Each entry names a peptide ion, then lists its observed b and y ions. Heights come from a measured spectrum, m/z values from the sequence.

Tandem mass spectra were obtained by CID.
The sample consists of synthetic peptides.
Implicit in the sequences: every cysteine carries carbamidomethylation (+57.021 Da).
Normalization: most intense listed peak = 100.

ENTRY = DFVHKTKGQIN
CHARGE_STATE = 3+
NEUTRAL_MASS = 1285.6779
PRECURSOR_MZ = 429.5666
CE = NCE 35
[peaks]
• m/z = 246.145 | h = 49 | assignment = y2
• m/z = 250.119 | h = 2 | assignment = b4^2
• m/z = 280.164 | h = 2 | assignment = y5^2
• m/z = 362.171 | h = 52 | assignment = b3
• m/z = 364.690 | h = 37 | assignment = b6^2
• m/z = 374.203 | h = 20 | assignment = y3
• m/z = 428.737 | h = 2 | assignment = b7^2
• m/z = 431.225 | h = 8 | assignment = y4
• m/z = 499.230 | h = 100 | assignment = b4
• m/z = 559.320 | h = 42 | assignment = y5
• m/z = 627.325 | h = 53 | assignment = b5
• m/z = 660.367 | h = 42 | assignment = y6
• m/z = 728.373 | h = 11 | assignment = b6
• m/z = 788.462 | h = 31 | assignment = y7
• m/z = 856.468 | h = 10 | assignment = b7
• m/z = 913.489 | h = 2 | assignment = b8
• m/z = 925.521 | h = 1 | assignment = y8
• m/z = 1024.590 | h = 1 | assignment = y9
• m/z = 1041.548 | h = 1 | assignment = b9
END

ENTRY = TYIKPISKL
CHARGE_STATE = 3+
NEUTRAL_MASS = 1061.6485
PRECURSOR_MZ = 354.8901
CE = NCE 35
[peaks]
• m/z = 132.102 | h = 1 | assignment = y1
• m/z = 174.118 | h = 1 | assignment = y3^2
• m/z = 253.652 | h = 1 | assignment = b4^2
• m/z = 260.197 | h = 1 | assignment = y2
• m/z = 265.118 | h = 18 | assignment = b2
• m/z = 279.186 | h = 3 | assignment = y5^2
• m/z = 302.179 | h = 1 | assignment = b5^2
• m/z = 343.234 | h = 3 | assignment = y6^2
• m/z = 347.229 | h = 2 | assignment = y3
• m/z = 378.202 | h = 1 | assignment = b3
• m/z = 399.776 | h = 100 | assignment = y7^2
• m/z = 402.237 | h = 1 | assignment = b7^2
• m/z = 460.313 | h = 1 | assignment = y4
• m/z = 466.284 | h = 1 | assignment = b8^2
• m/z = 481.308 | h = 16 | assignment = y8^2
• m/z = 506.297 | h = 1 | assignment = b4
• m/z = 557.366 | h = 15 | assignment = y5
• m/z = 603.350 | h = 1 | assignment = b5
• m/z = 685.461 | h = 1 | assignment = y6
• m/z = 716.434 | h = 1 | assignment = b6
• m/z = 798.545 | h = 1 | assignment = y7
• m/z = 803.466 | h = 1 | assignment = b7
END

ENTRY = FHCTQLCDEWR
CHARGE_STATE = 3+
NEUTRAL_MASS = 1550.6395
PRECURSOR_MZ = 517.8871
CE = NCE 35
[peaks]
• m/z = 175.119 | h = 5 | assignment = y1
• m/z = 181.103 | h = 1 | assignment = y2^2
• m/z = 223.086 | h = 1 | assignment = b3^2
• m/z = 273.610 | h = 4 | assignment = b4^2
• m/z = 285.135 | h = 3 | assignment = b2
• m/z = 303.138 | h = 8 | assignment = y4^2
• m/z = 337.639 | h = 18 | assignment = b5^2
• m/z = 361.198 | h = 17 | assignment = y2
• m/z = 383.153 | h = 59 | assignment = y5^2
• m/z = 394.181 | h = 52 | assignment = b6^2
• m/z = 439.695 | h = 41 | assignment = y6^2
• m/z = 445.165 | h = 5 | assignment = b3
• m/z = 474.197 | h = 74 | assignment = b7^2
• m/z = 490.241 | h = 35 | assignment = y3
• m/z = 503.724 | h = 9 | assignment = y7^2
• m/z = 531.710 | h = 19 | assignment = b8^2
• m/z = 546.213 | h = 5 | assignment = b4
• m/z = 596.232 | h = 18 | assignment = b9^2
• m/z = 605.268 | h = 100 | assignment = y4
• m/z = 634.263 | h = 6 | assignment = y9^2
• m/z = 674.271 | h = 38 | assignment = b5
• m/z = 689.271 | h = 9 | assignment = b10^2
• m/z = 765.298 | h = 93 | assignment = y5
• m/z = 787.356 | h = 27 | assignment = b6
• m/z = 878.383 | h = 25 | assignment = y6
• m/z = 947.386 | h = 5 | assignment = b7
• m/z = 1062.413 | h = 1 | assignment = b8
• m/z = 1191.456 | h = 1 | assignment = b9
END

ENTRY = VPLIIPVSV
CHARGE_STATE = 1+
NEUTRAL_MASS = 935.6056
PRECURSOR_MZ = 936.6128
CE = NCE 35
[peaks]
• m/z = 304.187 | h = 1 | assignment = y3
• m/z = 310.213 | h = 4 | assignment = b3
• m/z = 401.239 | h = 26 | assignment = y4
• m/z = 423.297 | h = 27 | assignment = b4
• m/z = 514.324 | h = 11 | assignment = y5
• m/z = 536.381 | h = 100 | assignment = b5
• m/z = 627.408 | h = 4 | assignment = y6
• m/z = 633.433 | h = 6 | assignment = b6
• m/z = 732.502 | h = 21 | assignment = b7
• m/z = 740.492 | h = 1 | assignment = y7
• m/z = 819.534 | h = 23 | assignment = b8
• m/z = 837.544 | h = 4 | assignment = y8
END

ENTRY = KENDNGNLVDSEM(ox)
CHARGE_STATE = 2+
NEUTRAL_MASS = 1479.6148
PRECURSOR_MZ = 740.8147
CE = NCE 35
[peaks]
• m/z = 258.145 | h = 1 | assignment = b2
• m/z = 295.096 | h = 6 | assignment = y2
• m/z = 372.188 | h = 2 | assignment = b3
• m/z = 382.128 | h = 12 | assignment = y3
• m/z = 386.665 | h = 1 | assignment = b7^2
• m/z = 443.207 | h = 1 | assignment = b8^2
• m/z = 487.215 | h = 5 | assignment = b4
• m/z = 492.741 | h = 1 | assignment = b9^2
• m/z = 497.155 | h = 41 | assignment = y4
• m/z = 550.254 | h = 1 | assignment = b10^2
• m/z = 593.770 | h = 1 | assignment = b11^2
• m/z = 596.223 | h = 29 | assignment = y5
• m/z = 601.258 | h = 5 | assignment = b5
• m/z = 658.279 | h = 10 | assignment = b6
• m/z = 658.292 | h = 10 | assignment = b12^2
• m/z = 709.307 | h = 23 | assignment = y6
• m/z = 772.322 | h = 11 | assignment = b7
• m/z = 823.350 | h = 3 | assignment = y7
• m/z = 880.372 | h = 9 | assignment = y8
• m/z = 885.406 | h = 34 | assignment = b8
• m/z = 984.474 | h = 100 | assignment = b9
• m/z = 994.415 | h = 6 | assignment = y9
• m/z = 1099.501 | h = 28 | assignment = b10
• m/z = 1109.442 | h = 2 | assignment = y10
• m/z = 1186.533 | h = 12 | assignment = b11
• m/z = 1223.484 | h = 3 | assignment = y11
• m/z = 1315.576 | h = 25 | assignment = b12
• m/z = 1352.527 | h = 1 | assignment = y12
END

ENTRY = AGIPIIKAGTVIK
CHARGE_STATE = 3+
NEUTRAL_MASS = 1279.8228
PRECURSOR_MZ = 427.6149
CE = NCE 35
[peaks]
• m/z = 129.066 | h = 3 | assignment = b2
• m/z = 147.113 | h = 2 | assignment = y1
• m/z = 180.136 | h = 1 | assignment = y3^2
• m/z = 242.150 | h = 11 | assignment = b3
• m/z = 259.171 | h = 3 | assignment = y5^2
• m/z = 260.197 | h = 2 | assignment = y2
• m/z = 294.689 | h = 1 | assignment = y6^2
• m/z = 339.203 | h = 1 | assignment = b4
• m/z = 347.237 | h = 20 | assignment = b7^2
• m/z = 358.737 | h = 2 | assignment = y7^2
• m/z = 359.265 | h = 2 | assignment = y3
• m/z = 411.266 | h = 5 | assignment = b9^2
• m/z = 415.279 | h = 7 | assignment = y8^2
• m/z = 452.287 | h = 1 | assignment = b5
• m/z = 460.313 | h = 1 | assignment = y4
• m/z = 471.821 | h = 4 | assignment = y9^2
• m/z = 511.324 | h = 10 | assignment = b11^2
• m/z = 517.334 | h = 2 | assignment = y5
• m/z = 520.347 | h = 100 | assignment = y10^2
• m/z = 565.371 | h = 1 | assignment = b6
• m/z = 567.866 | h = 7 | assignment = b12^2
• m/z = 576.889 | h = 10 | assignment = y11^2
• m/z = 588.372 | h = 1 | assignment = y6
• m/z = 605.400 | h = 17 | assignment = y12^2
• m/z = 693.466 | h = 1 | assignment = b7
• m/z = 716.466 | h = 1 | assignment = y7
• m/z = 764.503 | h = 1 | assignment = b8
• m/z = 821.524 | h = 1 | assignment = b9
• m/z = 829.551 | h = 1 | assignment = y8
• m/z = 922.572 | h = 1 | assignment = b10
• m/z = 942.635 | h = 1 | assignment = y9
• m/z = 1021.640 | h = 1 | assignment = b11
• m/z = 1039.687 | h = 1 | assignment = y10
END

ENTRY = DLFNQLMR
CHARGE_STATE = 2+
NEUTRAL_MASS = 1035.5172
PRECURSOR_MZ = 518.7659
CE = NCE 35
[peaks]
• m/z = 175.119 | h = 28 | assignment = y1
• m/z = 229.118 | h = 19 | assignment = b2
• m/z = 274.155 | h = 4 | assignment = y4^2
• m/z = 306.159 | h = 13 | assignment = y2
• m/z = 331.176 | h = 8 | assignment = y5^2
• m/z = 376.187 | h = 15 | assignment = b3
• m/z = 404.710 | h = 26 | assignment = y6^2
• m/z = 419.243 | h = 12 | assignment = y3
• m/z = 461.252 | h = 29 | assignment = y7^2
• m/z = 490.230 | h = 100 | assignment = b4
• m/z = 547.302 | h = 14 | assignment = y4
• m/z = 618.288 | h = 5 | assignment = b5
• m/z = 661.345 | h = 21 | assignment = y5
• m/z = 731.372 | h = 5 | assignment = b6
• m/z = 808.413 | h = 28 | assignment = y6
• m/z = 862.413 | h = 13 | assignment = b7
• m/z = 921.497 | h = 1 | assignment = y7
END

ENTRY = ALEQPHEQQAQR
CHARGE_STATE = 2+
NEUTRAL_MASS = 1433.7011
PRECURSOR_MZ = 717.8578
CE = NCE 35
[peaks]
• m/z = 303.178 | h = 2 | assignment = y2
• m/z = 314.171 | h = 4 | assignment = b3
• m/z = 374.215 | h = 5 | assignment = y3
• m/z = 380.191 | h = 1 | assignment = y6^2
• m/z = 442.230 | h = 4 | assignment = b4
• m/z = 448.720 | h = 10 | assignment = y7^2
• m/z = 467.225 | h = 1 | assignment = b8^2
• m/z = 497.247 | h = 30 | assignment = y8^2
• m/z = 502.273 | h = 7 | assignment = y4
• m/z = 539.282 | h = 1 | assignment = b5
• m/z = 561.276 | h = 6 | assignment = y9^2
• m/z = 566.773 | h = 1 | assignment = b10^2
• m/z = 625.797 | h = 14 | assignment = y10^2
• m/z = 630.332 | h = 16 | assignment = y5
• m/z = 676.341 | h = 6 | assignment = b6
• m/z = 682.339 | h = 5 | assignment = y11^2
• m/z = 759.374 | h = 18 | assignment = y6
• m/z = 805.384 | h = 8 | assignment = b7
• m/z = 896.433 | h = 11 | assignment = y7
• m/z = 933.442 | h = 5 | assignment = b8
• m/z = 993.486 | h = 100 | assignment = y8
• m/z = 1061.501 | h = 4 | assignment = b9
• m/z = 1121.545 | h = 4 | assignment = y9
• m/z = 1132.538 | h = 3 | assignment = b10
• m/z = 1250.587 | h = 2 | assignment = y10
• m/z = 1260.597 | h = 5 | assignment = b11
END

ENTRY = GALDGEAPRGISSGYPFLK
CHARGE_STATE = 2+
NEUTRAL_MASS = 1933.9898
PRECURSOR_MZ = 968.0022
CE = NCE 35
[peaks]
• m/z = 357.177 | h = 1 | assignment = b4
• m/z = 407.265 | h = 1 | assignment = y3
• m/z = 434.220 | h = 1 | assignment = b9^2
• m/z = 504.318 | h = 26 | assignment = y4
• m/z = 506.279 | h = 1 | assignment = y9^2
• m/z = 519.272 | h = 1 | assignment = b11^2
• m/z = 543.241 | h = 1 | assignment = b6
• m/z = 562.788 | h = 1 | assignment = b12^2
• m/z = 606.304 | h = 1 | assignment = b13^2
• m/z = 614.278 | h = 1 | assignment = b7
• m/z = 634.815 | h = 1 | assignment = b14^2
• m/z = 667.381 | h = 2 | assignment = y5
• m/z = 696.885 | h = 17 | assignment = y13^2
• m/z = 711.331 | h = 1 | assignment = b8
• m/z = 716.347 | h = 3 | assignment = b15^2
• m/z = 724.403 | h = 3 | assignment = y6
• m/z = 761.407 | h = 1 | assignment = y14^2
• m/z = 764.873 | h = 3 | assignment = b16^2
• m/z = 789.917 | h = 100 | assignment = y15^2
• m/z = 811.435 | h = 3 | assignment = y7
• m/z = 838.407 | h = 6 | assignment = b17^2
• m/z = 847.431 | h = 2 | assignment = y16^2
• m/z = 867.432 | h = 3 | assignment = b9
• m/z = 894.949 | h = 6 | assignment = b18^2
• m/z = 898.467 | h = 6 | assignment = y8
• m/z = 903.973 | h = 3 | assignment = y17^2
• m/z = 924.453 | h = 1 | assignment = b10
• m/z = 939.491 | h = 1 | assignment = y18^2
• m/z = 1011.551 | h = 1 | assignment = y9
• m/z = 1037.537 | h = 7 | assignment = b11
• m/z = 1068.572 | h = 4 | assignment = y10
• m/z = 1124.569 | h = 4 | assignment = b12
• m/z = 1211.601 | h = 3 | assignment = b13
• m/z = 1224.674 | h = 1 | assignment = y11
• m/z = 1268.623 | h = 5 | assignment = b14
• m/z = 1321.726 | h = 12 | assignment = y12
• m/z = 1392.763 | h = 6 | assignment = y13
• m/z = 1431.686 | h = 51 | assignment = b15
• m/z = 1521.806 | h = 1 | assignment = y14
• m/z = 1528.739 | h = 1 | assignment = b16
• m/z = 1578.828 | h = 1 | assignment = y15
• m/z = 1675.807 | h = 7 | assignment = b17
• m/z = 1693.854 | h = 1 | assignment = y16
• m/z = 1788.891 | h = 5 | assignment = b18
• m/z = 1806.938 | h = 1 | assignment = y17
END

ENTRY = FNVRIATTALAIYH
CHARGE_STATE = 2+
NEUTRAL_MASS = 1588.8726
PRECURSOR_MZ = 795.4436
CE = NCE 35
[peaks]
• m/z = 262.119 | h = 1 | assignment = b2
• m/z = 319.140 | h = 32 | assignment = y2
• m/z = 361.187 | h = 1 | assignment = b3
• m/z = 432.224 | h = 9 | assignment = y3
• m/z = 445.243 | h = 1 | assignment = y8^2
• m/z = 452.256 | h = 1 | assignment = b8^2
• m/z = 487.775 | h = 7 | assignment = b9^2
• m/z = 503.261 | h = 10 | assignment = y4
• m/z = 517.288 | h = 4 | assignment = b4
• m/z = 537.303 | h = 1 | assignment = y10^2
• m/z = 544.317 | h = 14 | assignment = b10^2
• m/z = 579.835 | h = 26 | assignment = b11^2
• m/z = 615.354 | h = 2 | assignment = y11^2
• m/z = 616.345 | h = 6 | assignment = y5
• m/z = 630.372 | h = 6 | assignment = b5
• m/z = 636.377 | h = 6 | assignment = b12^2
• m/z = 664.888 | h = 3 | assignment = y12^2
• m/z = 687.382 | h = 4 | assignment = y6
• m/z = 701.409 | h = 8 | assignment = b6
• m/z = 717.909 | h = 7 | assignment = b13^2
• m/z = 721.909 | h = 2 | assignment = y13^2
• m/z = 788.430 | h = 1 | assignment = y7
• m/z = 802.457 | h = 2 | assignment = b7
• m/z = 889.478 | h = 3 | assignment = y8
• m/z = 903.505 | h = 4 | assignment = b8
• m/z = 960.515 | h = 3 | assignment = y9
• m/z = 974.542 | h = 17 | assignment = b9
• m/z = 1073.599 | h = 2 | assignment = y10
• m/z = 1087.626 | h = 22 | assignment = b10
• m/z = 1158.663 | h = 44 | assignment = b11
• m/z = 1229.700 | h = 1 | assignment = y11
• m/z = 1271.747 | h = 100 | assignment = b12
• m/z = 1328.769 | h = 1 | assignment = y12
• m/z = 1434.810 | h = 82 | assignment = b13
• m/z = 1442.811 | h = 1 | assignment = y13
END

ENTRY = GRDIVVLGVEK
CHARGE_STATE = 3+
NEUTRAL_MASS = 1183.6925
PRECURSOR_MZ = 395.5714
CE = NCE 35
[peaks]
• m/z = 147.113 | h = 2 | assignment = y1
• m/z = 165.082 | h = 1 | assignment = b3^2
• m/z = 188.116 | h = 1 | assignment = y3^2
• m/z = 214.130 | h = 1 | assignment = b2
• m/z = 216.626 | h = 1 | assignment = y4^2
• m/z = 271.158 | h = 26 | assignment = b5^2
• m/z = 273.168 | h = 22 | assignment = y5^2
• m/z = 276.155 | h = 2 | assignment = y2
• m/z = 320.692 | h = 47 | assignment = b6^2
• m/z = 322.703 | h = 39 | assignment = y6^2
• m/z = 329.157 | h = 1 | assignment = b3
• m/z = 372.237 | h = 2 | assignment = y7^2
• m/z = 375.224 | h = 9 | assignment = y3
• m/z = 377.235 | h = 100 | assignment = b7^2
• m/z = 405.745 | h = 9 | assignment = b8^2
• m/z = 432.245 | h = 93 | assignment = y4
• m/z = 442.241 | h = 12 | assignment = b4
• m/z = 455.279 | h = 3 | assignment = b9^2
• m/z = 486.292 | h = 2 | assignment = y9^2
• m/z = 519.801 | h = 4 | assignment = b10^2
• m/z = 541.309 | h = 29 | assignment = b5
• m/z = 545.329 | h = 50 | assignment = y5
• m/z = 564.343 | h = 2 | assignment = y10^2
• m/z = 640.378 | h = 22 | assignment = b6
• m/z = 644.398 | h = 36 | assignment = y6
• m/z = 743.466 | h = 1 | assignment = y7
• m/z = 753.462 | h = 1 | assignment = b7
• m/z = 810.483 | h = 1 | assignment = b8
END

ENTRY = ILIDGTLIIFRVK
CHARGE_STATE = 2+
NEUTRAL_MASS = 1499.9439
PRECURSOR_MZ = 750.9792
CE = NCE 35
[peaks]
• m/z = 227.175 | h = 13 | assignment = b2
• m/z = 246.181 | h = 5 | assignment = y2
• m/z = 340.259 | h = 7 | assignment = b3
• m/z = 388.263 | h = 2 | assignment = y6^2
• m/z = 402.282 | h = 18 | assignment = y3
• m/z = 455.286 | h = 26 | assignment = b4
• m/z = 495.329 | h = 6 | assignment = y8^2
• m/z = 512.308 | h = 9 | assignment = b5
• m/z = 523.840 | h = 40 | assignment = y9^2
• m/z = 549.351 | h = 49 | assignment = y4
• m/z = 581.353 | h = 15 | assignment = y10^2
• m/z = 613.356 | h = 28 | assignment = b6
• m/z = 628.392 | h = 28 | assignment = b11^2
• m/z = 637.895 | h = 100 | assignment = y11^2
• m/z = 662.435 | h = 73 | assignment = y5
• m/z = 694.437 | h = 70 | assignment = y12^2
• m/z = 726.440 | h = 32 | assignment = b7
• m/z = 775.519 | h = 58 | assignment = y6
• m/z = 839.524 | h = 20 | assignment = b8
• m/z = 888.603 | h = 29 | assignment = y7
• m/z = 952.608 | h = 13 | assignment = b9
• m/z = 989.651 | h = 37 | assignment = y8
• m/z = 1046.672 | h = 70 | assignment = y9
• m/z = 1099.676 | h = 7 | assignment = b10
• m/z = 1161.699 | h = 48 | assignment = y10
• m/z = 1255.777 | h = 22 | assignment = b11
• m/z = 1274.783 | h = 45 | assignment = y11
• m/z = 1354.846 | h = 31 | assignment = b12
• m/z = 1387.867 | h = 3 | assignment = y12
END

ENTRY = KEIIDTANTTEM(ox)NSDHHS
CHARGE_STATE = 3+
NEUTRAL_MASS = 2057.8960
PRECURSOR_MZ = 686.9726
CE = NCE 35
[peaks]
• m/z = 243.109 | h = 3 | assignment = y2
• m/z = 248.101 | h = 1 | assignment = y4^2
• m/z = 258.145 | h = 5 | assignment = b2
• m/z = 291.617 | h = 1 | assignment = y5^2
• m/z = 300.174 | h = 1 | assignment = b5^2
• m/z = 348.638 | h = 2 | assignment = y6^2
• m/z = 350.697 | h = 1 | assignment = b6^2
• m/z = 371.229 | h = 7 | assignment = b3
• m/z = 380.168 | h = 7 | assignment = y3
• m/z = 386.216 | h = 1 | assignment = b7^2
• m/z = 422.156 | h = 7 | assignment = y7^2
• m/z = 443.237 | h = 2 | assignment = b8^2
• m/z = 484.313 | h = 13 | assignment = b4
• m/z = 486.677 | h = 4 | assignment = y8^2
• m/z = 493.761 | h = 7 | assignment = b9^2
• m/z = 495.195 | h = 5 | assignment = y4
• m/z = 537.201 | h = 6 | assignment = y9^2
• m/z = 544.285 | h = 7 | assignment = b10^2
• m/z = 582.227 | h = 14 | assignment = y5
• m/z = 587.725 | h = 6 | assignment = y10^2
• m/z = 599.340 | h = 14 | assignment = b5
• m/z = 608.806 | h = 3 | assignment = b11^2
• m/z = 644.747 | h = 11 | assignment = y11^2
• m/z = 680.265 | h = 1 | assignment = y12^2
• m/z = 696.270 | h = 10 | assignment = y6
• m/z = 700.388 | h = 4 | assignment = b6
• m/z = 730.789 | h = 26 | assignment = y13^2
• m/z = 739.346 | h = 3 | assignment = b13^2
• m/z = 771.425 | h = 13 | assignment = b7
• m/z = 782.862 | h = 2 | assignment = b14^2
• m/z = 788.302 | h = 31 | assignment = y14^2
• m/z = 840.375 | h = 4 | assignment = b15^2
• m/z = 843.305 | h = 19 | assignment = y7
• m/z = 844.844 | h = 28 | assignment = y15^2
• m/z = 885.468 | h = 13 | assignment = b8
• m/z = 901.386 | h = 57 | assignment = y16^2
• m/z = 965.908 | h = 100 | assignment = y17^2
• m/z = 972.348 | h = 16 | assignment = y8
• m/z = 977.434 | h = 1 | assignment = b17^2
• m/z = 986.515 | h = 7 | assignment = b9
• m/z = 1073.395 | h = 10 | assignment = y9
• m/z = 1087.563 | h = 6 | assignment = b10
• m/z = 1174.443 | h = 4 | assignment = y10
• m/z = 1216.606 | h = 4 | assignment = b11
• m/z = 1288.486 | h = 3 | assignment = y11
• m/z = 1359.523 | h = 1 | assignment = y12
• m/z = 1363.641 | h = 1 | assignment = b12
• m/z = 1460.571 | h = 1 | assignment = y13
• m/z = 1477.684 | h = 1 | assignment = b13
• m/z = 1564.716 | h = 1 | assignment = b14
• m/z = 1575.598 | h = 1 | assignment = y14
• m/z = 1688.682 | h = 1 | assignment = y15
• m/z = 1801.766 | h = 1 | assignment = y16
END